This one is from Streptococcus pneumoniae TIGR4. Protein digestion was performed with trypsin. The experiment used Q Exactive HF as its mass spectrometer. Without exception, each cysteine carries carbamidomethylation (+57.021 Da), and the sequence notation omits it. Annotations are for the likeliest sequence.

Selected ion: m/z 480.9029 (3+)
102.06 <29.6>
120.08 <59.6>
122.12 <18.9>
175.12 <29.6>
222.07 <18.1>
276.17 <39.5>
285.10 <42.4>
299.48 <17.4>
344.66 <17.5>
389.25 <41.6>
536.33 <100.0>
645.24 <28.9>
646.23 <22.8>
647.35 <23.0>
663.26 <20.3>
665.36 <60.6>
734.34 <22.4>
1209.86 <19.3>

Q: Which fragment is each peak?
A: 175.12 y1 +R, 276.17 y2 +T, 389.25 y3 +L, 536.33 y4 +F, 665.36 y5 +E, 285.10 b2 +M(+15.99)H, 663.26 b6, 647.35 y5-H2O, 645.24 b6-H2O, 102.06 imm(E), 120.08 imm(F)

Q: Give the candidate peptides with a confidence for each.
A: M(+15.99)HSFGSIEFLTR
Reliability: 99%

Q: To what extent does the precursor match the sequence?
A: The calculated m/z equals 480.9029; accordingly, the error equals +0.1 ppm.

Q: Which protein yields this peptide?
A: PTS system glucose-specific EIICBA component (exp5, P35595), residues 395 to 406.

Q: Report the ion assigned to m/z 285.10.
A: The ion b2 gives the peak at m/z 285.10; it corresponds to the first 2 residues (MH), charge 1+.

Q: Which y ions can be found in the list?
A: y1, y2, y3, y4 and y5.